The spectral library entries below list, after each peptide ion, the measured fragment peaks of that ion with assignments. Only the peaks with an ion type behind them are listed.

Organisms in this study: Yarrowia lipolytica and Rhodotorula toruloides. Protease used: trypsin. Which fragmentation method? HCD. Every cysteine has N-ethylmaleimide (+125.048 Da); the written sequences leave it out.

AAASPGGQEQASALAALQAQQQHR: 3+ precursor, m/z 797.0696
115.086 : 4 "a2"
143.081 : 9 "b2"
214.118 : 8 "b3"
283.138 : 5 "b4-18"
301.150 : 10 "b4"
568.299 : 5 "y4"
696.355 : 9 "y5"
711.382 : 6 "y13(2+)"
726.033 : 36 "y21(3+)"
767.395 : 11 "y6"
810.937 : 5 "y15(2+)"
875.450 : 10 "y16(2+)"
895.446 : 13 "y7"
939.474 : 6 "y17(2+)"
967.988 : 13 "y18(2+)"
996.503 : 19 "y19(2+)"
1008.517 : 9 "y8"
1045.029 : 100 "y20(2+)"
1079.563 : 12 "y9"
1088.545 : 11 "y21(2+)"
1150.602 : 9 "y10"
Confidence: near certain